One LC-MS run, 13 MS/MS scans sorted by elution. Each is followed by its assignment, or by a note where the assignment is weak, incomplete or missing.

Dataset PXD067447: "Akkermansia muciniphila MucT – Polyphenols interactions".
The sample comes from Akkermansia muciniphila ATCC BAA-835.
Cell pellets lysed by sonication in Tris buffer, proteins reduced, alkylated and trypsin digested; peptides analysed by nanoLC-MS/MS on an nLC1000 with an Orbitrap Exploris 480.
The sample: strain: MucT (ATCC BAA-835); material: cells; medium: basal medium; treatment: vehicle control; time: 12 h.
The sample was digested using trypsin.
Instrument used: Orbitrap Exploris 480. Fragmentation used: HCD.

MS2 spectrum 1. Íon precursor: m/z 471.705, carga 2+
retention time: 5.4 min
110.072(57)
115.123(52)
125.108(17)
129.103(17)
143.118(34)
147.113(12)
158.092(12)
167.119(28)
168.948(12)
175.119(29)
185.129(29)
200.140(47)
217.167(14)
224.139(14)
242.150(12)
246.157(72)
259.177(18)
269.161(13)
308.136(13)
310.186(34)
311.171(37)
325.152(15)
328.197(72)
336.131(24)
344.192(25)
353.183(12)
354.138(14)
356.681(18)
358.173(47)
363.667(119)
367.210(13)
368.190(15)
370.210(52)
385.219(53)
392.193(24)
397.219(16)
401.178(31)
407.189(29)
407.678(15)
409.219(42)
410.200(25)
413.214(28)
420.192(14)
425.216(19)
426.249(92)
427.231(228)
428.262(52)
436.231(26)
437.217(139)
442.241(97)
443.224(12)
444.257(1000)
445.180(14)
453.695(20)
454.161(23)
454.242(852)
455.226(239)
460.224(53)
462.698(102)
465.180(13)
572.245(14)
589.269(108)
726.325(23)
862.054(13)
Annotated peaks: 110.072 -> immonium H, 158.092 -> y1-NH3, 175.119 -> y1, 336.131 -> b3-H2O, 354.138 -> b3, 363.667 -> y6 2+, 407.189 -> y7 2+, 460.224 -> y4, 462.698 -> p-H2O 2+, 465.180 -> b4-H2O, 572.245 -> y5-NH3, 589.269 -> y5, 726.325 -> y6
Plausible peptides: {"ESHENNGR": "90%"}

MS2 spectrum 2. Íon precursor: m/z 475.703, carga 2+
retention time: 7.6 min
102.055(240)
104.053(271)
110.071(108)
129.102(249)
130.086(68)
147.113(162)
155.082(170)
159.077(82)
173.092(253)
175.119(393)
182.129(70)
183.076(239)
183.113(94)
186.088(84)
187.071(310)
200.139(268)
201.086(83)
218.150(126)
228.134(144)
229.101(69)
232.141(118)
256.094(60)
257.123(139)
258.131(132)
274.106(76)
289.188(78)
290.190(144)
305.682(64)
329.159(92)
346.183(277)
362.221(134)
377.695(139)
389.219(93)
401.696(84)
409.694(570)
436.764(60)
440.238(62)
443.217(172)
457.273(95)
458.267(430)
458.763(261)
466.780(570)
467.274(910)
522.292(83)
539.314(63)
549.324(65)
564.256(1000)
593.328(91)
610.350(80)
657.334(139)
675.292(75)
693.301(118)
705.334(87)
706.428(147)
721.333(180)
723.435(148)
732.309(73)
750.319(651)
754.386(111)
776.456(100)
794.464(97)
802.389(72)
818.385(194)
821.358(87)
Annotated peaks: 102.055 -> a1, 104.053 -> immonium M, 173.092 -> a2, 175.119 -> y1, 183.076 -> b2-H2O, 201.086 -> b2, 232.141 -> y2, 256.094 -> int GES-H2O, 274.106 -> int GES, 329.159 -> y3-NH3, 346.183 -> y3, 564.256 -> y5, 675.292 -> y6-H2O, 693.301 -> y6, 732.309 -> y7-H2O, 750.319 -> y7, 821.358 -> y8
Plausible peptides: {"EAGESMNGR": "99%"}

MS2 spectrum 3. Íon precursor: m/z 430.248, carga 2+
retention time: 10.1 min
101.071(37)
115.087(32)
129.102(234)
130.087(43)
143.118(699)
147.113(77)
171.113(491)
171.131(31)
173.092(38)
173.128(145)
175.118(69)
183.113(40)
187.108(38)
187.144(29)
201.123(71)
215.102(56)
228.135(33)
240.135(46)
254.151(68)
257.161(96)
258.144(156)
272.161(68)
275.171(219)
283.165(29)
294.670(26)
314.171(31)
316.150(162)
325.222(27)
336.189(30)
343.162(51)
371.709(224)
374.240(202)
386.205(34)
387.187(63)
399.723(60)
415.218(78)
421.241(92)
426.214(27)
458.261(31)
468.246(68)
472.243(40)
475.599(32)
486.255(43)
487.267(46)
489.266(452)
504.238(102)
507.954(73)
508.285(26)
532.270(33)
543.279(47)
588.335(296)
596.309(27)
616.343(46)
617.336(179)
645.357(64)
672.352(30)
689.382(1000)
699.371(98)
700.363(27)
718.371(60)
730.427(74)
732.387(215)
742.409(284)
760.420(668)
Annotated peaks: 101.071 -> immonium Q, 129.102 -> y1-H2O, 130.087 -> y1-NH3, 143.118 -> a2, 147.113 -> y1, 171.113 -> b2, 173.092 -> int AT, 173.128 -> int TV-CO, 183.113 -> int TV-H2O, 187.108 -> int VD-CO, 201.123 -> int TV, 215.102 -> int VD, 228.135 -> int VQ, 254.151 -> b3-H2O, 257.161 -> y2-H2O, 258.144 -> y2-NH3, 272.161 -> b3, 275.171 -> y2, 294.670 -> y5 2+, 314.171 -> int VDV, 316.150 -> int TVD, 336.189 -> y6-H2O 2+, 343.162 -> int DVQ, 371.709 -> y7-H2O 2+, 374.240 -> y3, 387.187 -> int ATVD, 415.218 -> int TVDV, 421.241 -> p-H2O 2+, 458.261 -> a5, 468.246 -> b5-H2O, 472.243 -> y4-NH3, 486.255 -> b5, 489.266 -> y4, 588.335 -> y5, 672.352 -> y6-NH3, 689.382 -> y6, 742.409 -> y7-H2O, 760.420 -> y7
Plausible peptides: {"VATVDVQK": "99%"}

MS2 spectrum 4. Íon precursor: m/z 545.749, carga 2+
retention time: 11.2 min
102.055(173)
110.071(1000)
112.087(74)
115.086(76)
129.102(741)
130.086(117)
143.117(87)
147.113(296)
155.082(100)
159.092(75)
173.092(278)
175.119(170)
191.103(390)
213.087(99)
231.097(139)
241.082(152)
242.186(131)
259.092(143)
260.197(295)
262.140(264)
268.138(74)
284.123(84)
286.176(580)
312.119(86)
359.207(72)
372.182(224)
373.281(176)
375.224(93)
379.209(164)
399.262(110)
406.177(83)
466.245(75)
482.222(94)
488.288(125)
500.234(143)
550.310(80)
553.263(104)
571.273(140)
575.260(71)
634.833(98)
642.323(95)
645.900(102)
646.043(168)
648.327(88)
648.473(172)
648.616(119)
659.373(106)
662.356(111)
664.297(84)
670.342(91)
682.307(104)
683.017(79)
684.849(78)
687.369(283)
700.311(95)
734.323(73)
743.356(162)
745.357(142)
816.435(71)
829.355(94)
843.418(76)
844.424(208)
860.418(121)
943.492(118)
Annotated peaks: 102.055 -> a1, 173.092 -> y2-H2O, 191.103 -> y2, 231.097 -> a2, 241.082 -> b2-H2O, 259.092 -> b2, 262.140 -> y3, 312.119 -> b3-H2O, 500.234 -> int PATTE, 571.273 -> int PATTEA, 575.260 -> y6-H2O, 682.307 -> b7-H2O, 700.311 -> b7, 743.356 -> y8-H2O, 829.355 -> b8
Plausible peptides: {"EEAPATTEATA": "90%"}

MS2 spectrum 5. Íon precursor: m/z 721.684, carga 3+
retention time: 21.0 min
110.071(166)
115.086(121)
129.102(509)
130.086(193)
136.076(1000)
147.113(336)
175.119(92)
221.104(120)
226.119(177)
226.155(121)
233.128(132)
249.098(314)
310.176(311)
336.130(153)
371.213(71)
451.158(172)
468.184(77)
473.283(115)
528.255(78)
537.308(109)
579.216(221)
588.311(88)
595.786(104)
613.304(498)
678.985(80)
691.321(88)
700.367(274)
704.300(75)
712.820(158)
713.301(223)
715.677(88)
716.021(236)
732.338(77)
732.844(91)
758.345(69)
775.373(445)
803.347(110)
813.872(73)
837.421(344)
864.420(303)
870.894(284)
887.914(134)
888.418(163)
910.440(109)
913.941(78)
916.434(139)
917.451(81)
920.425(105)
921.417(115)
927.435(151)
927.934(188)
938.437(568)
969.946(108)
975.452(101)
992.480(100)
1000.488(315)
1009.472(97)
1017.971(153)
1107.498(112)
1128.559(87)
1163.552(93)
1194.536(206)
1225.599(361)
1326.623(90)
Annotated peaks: 110.071 -> immonium H, 129.102 -> y1-H2O, 130.086 -> y1-NH3, 136.076 -> immonium Y, 147.113 -> y1, 226.119 -> int PQ, 226.155 -> b2, 310.176 -> y2, 528.255 -> int HYNI, 537.308 -> y4, 613.304 -> y9 2+, 678.985 -> y17 3+, 700.367 -> y5, 715.677 -> p-H2O 3+, 732.338 -> b13 2+, 732.844 -> b13 2+ iso1, 758.345 -> b8-NH3, 775.373 -> b8, 803.347 -> int PQYHYN, 813.872 -> b14 2+, 837.421 -> y6, 870.894 -> b15 2+, 887.914 -> y15 2+, 888.418 -> y15 2+ iso1, 910.440 -> a9, 920.425 -> b9-H2O, 921.417 -> b9-NH3, 927.435 -> b16 2+, 927.934 -> b16 2+ iso1, 938.437 -> b9, 1000.488 -> y7, 1017.971 -> y17 2+, 1163.552 -> b11, 1225.599 -> y9, 1326.623 -> b12
Plausible peptides: {"KPYTGNGGYPQYHYNIYK": "99%"}

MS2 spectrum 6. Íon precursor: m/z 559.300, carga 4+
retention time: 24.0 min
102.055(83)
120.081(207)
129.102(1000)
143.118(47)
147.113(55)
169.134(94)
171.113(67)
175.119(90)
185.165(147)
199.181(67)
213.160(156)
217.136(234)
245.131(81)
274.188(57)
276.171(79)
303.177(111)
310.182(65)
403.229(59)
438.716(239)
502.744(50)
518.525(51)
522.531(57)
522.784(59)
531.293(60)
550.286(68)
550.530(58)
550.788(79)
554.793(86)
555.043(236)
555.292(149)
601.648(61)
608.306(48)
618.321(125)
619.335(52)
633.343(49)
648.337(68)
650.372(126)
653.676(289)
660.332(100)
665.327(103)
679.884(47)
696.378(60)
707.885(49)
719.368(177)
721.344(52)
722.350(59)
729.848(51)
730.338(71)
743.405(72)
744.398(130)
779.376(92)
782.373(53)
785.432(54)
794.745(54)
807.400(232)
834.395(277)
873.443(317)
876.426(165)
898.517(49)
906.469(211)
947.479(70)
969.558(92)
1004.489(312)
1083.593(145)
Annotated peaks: 120.081 -> immonium F, 129.102 -> y1-H2O, 147.113 -> y1, 276.171 -> b2, 438.716 -> y9 2+, 522.531 -> y20 4+, 522.784 -> y20 4+ iso1, 554.793 -> p-H2O 4+, 555.043 -> p-NH3 4+, 555.292 -> p-NH3 4+ iso1, 601.648 -> y17 3+, 608.306 -> int PDIANP, 653.676 -> y19 3+, 679.884 -> b12 2+, 696.378 -> y20 3+, 722.350 -> y7, 779.376 -> y8, 876.426 -> y9
Plausible peptides: {"FKGVLFRPDIANPGTKDCAGK": "90%"}
Probable co-eluting peptide: LGLDTSLDQR [z=2] - 171.113 -> b2, 175.119 -> y1, 303.177 -> y2, 531.293 -> y4, 618.321 -> y5, 719.368 -> y6, 834.395 -> y7, 947.479 -> y8

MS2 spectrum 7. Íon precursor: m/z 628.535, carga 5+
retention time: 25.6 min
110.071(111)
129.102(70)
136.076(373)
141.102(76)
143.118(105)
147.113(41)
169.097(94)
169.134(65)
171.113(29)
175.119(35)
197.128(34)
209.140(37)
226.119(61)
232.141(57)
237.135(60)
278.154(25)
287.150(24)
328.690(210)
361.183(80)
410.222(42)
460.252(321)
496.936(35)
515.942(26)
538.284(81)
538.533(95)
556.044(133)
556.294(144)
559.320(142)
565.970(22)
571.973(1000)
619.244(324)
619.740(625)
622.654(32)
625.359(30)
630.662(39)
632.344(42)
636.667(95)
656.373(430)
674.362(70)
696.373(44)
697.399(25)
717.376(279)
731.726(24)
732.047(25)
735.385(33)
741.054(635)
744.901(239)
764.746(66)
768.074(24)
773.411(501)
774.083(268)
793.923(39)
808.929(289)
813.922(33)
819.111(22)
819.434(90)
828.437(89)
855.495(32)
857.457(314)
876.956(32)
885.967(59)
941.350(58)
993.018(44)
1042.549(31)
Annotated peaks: 110.071 -> immonium H, 136.076 -> immonium Y, 143.118 -> int AV-CO, 169.134 -> int PV-CO, 171.113 -> int AV, 175.119 -> y1, 197.128 -> int PV, 209.140 -> a2, 232.141 -> y2, 237.135 -> b2, 328.690 -> y6 2+, 361.183 -> y3, 410.222 -> y7 2+, 460.252 -> y4, 556.294 -> y15 3+, 559.320 -> y5, 636.667 -> b17 3+, 656.373 -> y6, 674.362 -> b18 3+, 717.376 -> b19 3+, 741.054 -> b20 3+, 774.083 -> b21 3+, 793.923 -> b14 2+, 819.434 -> y7, 828.437 -> b22 3+, 876.956 -> b16-H2O 2+, 885.967 -> b16 2+
Plausible peptides: {"HVDGKELHIRLSSNPSHLEAVYPVVEGR": "99%"}

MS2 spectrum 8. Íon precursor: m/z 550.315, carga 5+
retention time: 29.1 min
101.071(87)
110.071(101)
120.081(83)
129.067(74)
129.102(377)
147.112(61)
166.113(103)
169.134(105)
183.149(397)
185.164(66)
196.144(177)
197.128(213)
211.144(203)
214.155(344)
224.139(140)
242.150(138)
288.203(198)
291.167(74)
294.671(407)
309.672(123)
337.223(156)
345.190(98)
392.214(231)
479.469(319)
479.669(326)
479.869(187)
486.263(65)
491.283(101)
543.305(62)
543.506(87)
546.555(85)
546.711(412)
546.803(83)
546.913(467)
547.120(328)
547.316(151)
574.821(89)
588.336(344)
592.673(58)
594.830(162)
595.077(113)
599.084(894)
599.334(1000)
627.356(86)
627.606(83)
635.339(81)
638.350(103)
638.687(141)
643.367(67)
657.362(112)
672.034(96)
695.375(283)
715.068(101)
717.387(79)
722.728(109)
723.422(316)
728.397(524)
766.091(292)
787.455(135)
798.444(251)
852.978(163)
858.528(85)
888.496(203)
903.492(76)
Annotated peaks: 101.071 -> a1, 110.071 -> immonium H, 129.102 -> y1-H2O, 147.112 -> y1, 169.134 -> int PV-CO, 183.149 -> int LP-CO, 197.128 -> int PV, 211.144 -> int LP, 214.155 -> a2, 224.139 -> b2-H2O, 242.150 -> b2, 291.167 -> y3, 294.671 -> y6 2+, 337.223 -> b3-H2O, 392.214 -> y4, 479.469 -> y22 5+, 479.669 -> y22 5+ iso1, 479.869 -> y22 5+ iso2, 491.283 -> y5, 546.711 -> p-H2O 5+, 546.913 -> p-NH3 5+, 588.336 -> y6, 638.350 -> y17 3+, 638.687 -> y17 3+ iso1, 657.362 -> y18 3+, 695.375 -> y19 3+, 723.422 -> y13 2+, 728.397 -> y20 3+, 766.091 -> y21 3+, 787.455 -> y14 2+, 798.444 -> y22 3+, 852.978 -> y15 2+, 888.496 -> y16 2+
Plausible peptides: {"QILPIVNGHAMQPLRLYSKPVTSGK": "99%"}

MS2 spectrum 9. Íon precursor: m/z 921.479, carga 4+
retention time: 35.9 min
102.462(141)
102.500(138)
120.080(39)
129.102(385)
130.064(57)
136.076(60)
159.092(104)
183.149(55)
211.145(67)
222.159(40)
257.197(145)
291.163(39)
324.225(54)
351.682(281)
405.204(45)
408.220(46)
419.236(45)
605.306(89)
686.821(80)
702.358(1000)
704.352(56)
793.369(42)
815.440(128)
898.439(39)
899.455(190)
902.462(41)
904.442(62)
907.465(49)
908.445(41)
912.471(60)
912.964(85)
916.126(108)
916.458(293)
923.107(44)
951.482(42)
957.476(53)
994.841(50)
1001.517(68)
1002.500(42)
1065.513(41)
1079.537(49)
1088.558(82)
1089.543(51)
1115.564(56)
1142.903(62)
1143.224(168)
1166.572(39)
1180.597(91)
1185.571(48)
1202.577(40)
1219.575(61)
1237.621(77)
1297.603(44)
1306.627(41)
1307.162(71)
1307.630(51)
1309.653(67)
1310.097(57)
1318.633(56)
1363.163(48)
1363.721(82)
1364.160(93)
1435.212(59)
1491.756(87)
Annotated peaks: 120.080 -> immonium F, 129.102 -> b2 2+, 136.076 -> immonium Y, 159.092 -> immonium W, 183.149 -> int PI-CO, 211.145 -> int PI, 257.197 -> b2, 324.225 -> int PIL, 351.682 -> y6 2+, 408.220 -> y7 2+, 419.236 -> y3, 605.306 -> y5, 702.358 -> y6, 815.440 -> y7, 1001.517 -> y8, 1088.558 -> y9, 1142.903 -> y28 3+, 1202.577 -> y10-NH3
Plausible peptides: {"KKPILWYDINKSYYHKGETVMSWLPGEFPR": "90%"}

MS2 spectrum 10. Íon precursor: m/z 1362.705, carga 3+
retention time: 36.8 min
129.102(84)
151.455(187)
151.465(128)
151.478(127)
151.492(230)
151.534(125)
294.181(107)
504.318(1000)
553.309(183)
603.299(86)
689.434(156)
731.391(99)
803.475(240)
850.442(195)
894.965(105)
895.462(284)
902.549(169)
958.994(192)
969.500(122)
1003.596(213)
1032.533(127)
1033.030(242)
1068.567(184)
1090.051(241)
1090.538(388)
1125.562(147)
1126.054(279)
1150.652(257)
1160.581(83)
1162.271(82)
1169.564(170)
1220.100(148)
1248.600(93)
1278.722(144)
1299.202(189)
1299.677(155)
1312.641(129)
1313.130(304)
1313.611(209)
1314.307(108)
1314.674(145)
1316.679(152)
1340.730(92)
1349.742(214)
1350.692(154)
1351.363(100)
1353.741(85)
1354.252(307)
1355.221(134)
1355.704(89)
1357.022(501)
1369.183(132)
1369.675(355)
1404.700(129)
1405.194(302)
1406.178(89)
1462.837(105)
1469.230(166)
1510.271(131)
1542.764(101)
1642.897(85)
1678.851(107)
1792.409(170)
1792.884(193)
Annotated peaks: 129.102 -> y1-H2O, 294.181 -> y2, 504.318 -> y4, 603.299 -> b6, 689.434 -> y6, 731.391 -> b7, 803.475 -> y7, 850.442 -> b8-H2O, 894.965 -> b17 2+, 902.549 -> y8, 958.994 -> b18 2+, 969.500 -> b9, 1003.596 -> y9, 1032.533 -> b19 2+, 1033.030 -> b19 2+ iso1, 1068.567 -> b10, 1090.051 -> b20 2+, 1125.562 -> b21 2+, 1126.054 -> b21 2+ iso1, 1150.652 -> y10, 1160.581 -> b22-NH3 2+, 1278.722 -> y11, 1312.641 -> b25 2+, 1340.730 -> b13, 1349.742 -> y12, 1357.022 -> p-NH3 3+, 1369.183 -> b26 2+, 1369.675 -> b26 2+ iso1, 1404.700 -> b27 2+, 1405.194 -> b27 2+ iso1, 1462.837 -> y13
Plausible peptides: {"VSLSTDKHTVSGKDFSVQFDASTGELAQFTVNGKPLFK": "99%"}

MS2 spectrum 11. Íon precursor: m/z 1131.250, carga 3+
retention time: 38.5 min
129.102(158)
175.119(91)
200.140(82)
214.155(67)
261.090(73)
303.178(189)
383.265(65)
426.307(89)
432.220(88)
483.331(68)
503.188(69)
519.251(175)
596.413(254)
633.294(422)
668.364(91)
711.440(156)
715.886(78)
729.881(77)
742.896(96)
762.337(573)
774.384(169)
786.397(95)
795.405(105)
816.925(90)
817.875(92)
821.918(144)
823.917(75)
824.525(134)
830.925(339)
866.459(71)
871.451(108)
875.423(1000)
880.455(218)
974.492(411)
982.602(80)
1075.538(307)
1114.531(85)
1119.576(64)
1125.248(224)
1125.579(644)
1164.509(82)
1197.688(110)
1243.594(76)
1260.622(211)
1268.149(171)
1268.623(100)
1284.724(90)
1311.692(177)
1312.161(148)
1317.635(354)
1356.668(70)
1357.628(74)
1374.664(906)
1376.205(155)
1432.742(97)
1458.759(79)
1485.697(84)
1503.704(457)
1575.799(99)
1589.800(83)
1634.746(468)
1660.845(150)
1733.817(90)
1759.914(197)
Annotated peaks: 175.119 -> y1, 214.155 -> a2, 1125.248 -> p-H2O 3+, 1125.579 -> p-NH3 3+, 1268.149 -> y22 2+, 1311.692 -> y23 2+, 1376.205 -> y24 2+, 1432.742 -> y25 2+, 1575.799 -> y28 2+
Plausible peptides: {"QLASQLESPEFLRVSPMDENHSIVEIAVPR": "60%"}

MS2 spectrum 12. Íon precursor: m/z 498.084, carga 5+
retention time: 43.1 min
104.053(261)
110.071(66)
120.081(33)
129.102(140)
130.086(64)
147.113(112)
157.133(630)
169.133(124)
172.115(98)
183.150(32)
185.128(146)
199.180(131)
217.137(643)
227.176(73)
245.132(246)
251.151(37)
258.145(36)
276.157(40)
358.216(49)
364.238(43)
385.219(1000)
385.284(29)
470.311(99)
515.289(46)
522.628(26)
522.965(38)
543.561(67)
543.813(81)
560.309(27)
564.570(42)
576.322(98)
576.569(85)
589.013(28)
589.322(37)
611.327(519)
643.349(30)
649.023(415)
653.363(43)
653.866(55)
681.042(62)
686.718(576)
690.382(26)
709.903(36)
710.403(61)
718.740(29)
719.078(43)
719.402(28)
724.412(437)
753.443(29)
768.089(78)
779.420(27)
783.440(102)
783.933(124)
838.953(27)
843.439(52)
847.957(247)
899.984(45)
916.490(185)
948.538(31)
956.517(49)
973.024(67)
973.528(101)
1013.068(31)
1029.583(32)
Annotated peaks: 104.053 -> immonium M, 110.071 -> immonium H, 120.081 -> immonium F, 129.102 -> y1-H2O, 130.086 -> y1-NH3, 147.113 -> y1, 157.133 -> a2, 185.128 -> b2, 199.180 -> int LL-CO, 217.137 -> int LM-CO, 227.176 -> int LL, 245.132 -> int LM, 251.151 -> int LH, 258.145 -> y2-H2O, 276.157 -> y2, 358.216 -> int LML, 364.238 -> int LLH, 522.628 -> y12 3+, 522.965 -> y12 3+ iso1, 589.322 -> y9 2+, 611.327 -> y14 3+, 649.023 -> y15 3+, 653.363 -> y10 2+, 653.866 -> y10 2+ iso1, 686.718 -> y16 3+, 709.903 -> y11 2+, 710.403 -> y11 2+ iso1, 724.412 -> y17 3+, 768.089 -> y18 3+, 783.440 -> y12 2+, 838.953 -> y13-H2O 2+, 847.957 -> y13 2+, 916.490 -> y14 2+, 973.024 -> y15 2+, 973.528 -> y15 2+ iso1, 1029.583 -> y16 2+
Plausible peptides: {"ALMLLLHEFLKKRLNQMMEK": "99%"}

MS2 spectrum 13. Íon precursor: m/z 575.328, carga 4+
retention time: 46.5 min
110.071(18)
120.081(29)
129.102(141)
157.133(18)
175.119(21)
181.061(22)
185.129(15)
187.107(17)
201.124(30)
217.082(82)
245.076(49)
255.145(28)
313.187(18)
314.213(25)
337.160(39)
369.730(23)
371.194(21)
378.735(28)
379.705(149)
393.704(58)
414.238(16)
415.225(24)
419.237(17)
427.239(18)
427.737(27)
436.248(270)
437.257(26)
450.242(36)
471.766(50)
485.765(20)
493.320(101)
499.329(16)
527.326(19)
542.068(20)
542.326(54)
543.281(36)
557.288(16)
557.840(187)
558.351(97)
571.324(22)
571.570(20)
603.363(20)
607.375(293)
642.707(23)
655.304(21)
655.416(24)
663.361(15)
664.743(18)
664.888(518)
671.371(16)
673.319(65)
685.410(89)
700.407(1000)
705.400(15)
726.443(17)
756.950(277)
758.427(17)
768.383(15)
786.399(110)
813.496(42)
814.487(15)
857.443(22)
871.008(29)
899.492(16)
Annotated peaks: 120.081 -> immonium F, 157.133 -> int LA-CO, 175.119 -> y1, 185.129 -> int LA, 217.082 -> a2, 245.076 -> b2, 255.145 -> y2-NH3, 337.160 -> b6 2+, 393.704 -> b7 2+, 414.238 -> int GKDI, 419.237 -> y3, 450.242 -> b8 2+, 485.765 -> b9 2+, 493.320 -> y8 2+, 543.281 -> b10 2+, 557.840 -> y9 2+, 603.363 -> y5, 607.375 -> y10 2+, 642.707 -> y17 3+, 655.304 -> b6-H2O, 664.888 -> y11 2+, 673.319 -> b6, 685.410 -> y18 3+, 700.407 -> y12 2+, 756.950 -> y13 2+, 768.383 -> b7-H2O, 786.399 -> b7, 813.496 -> y14 2+, 871.008 -> y15 2+, 899.492 -> b8
Plausible peptides: {"DEKGKDILADVELLRLAFPR": "99%"}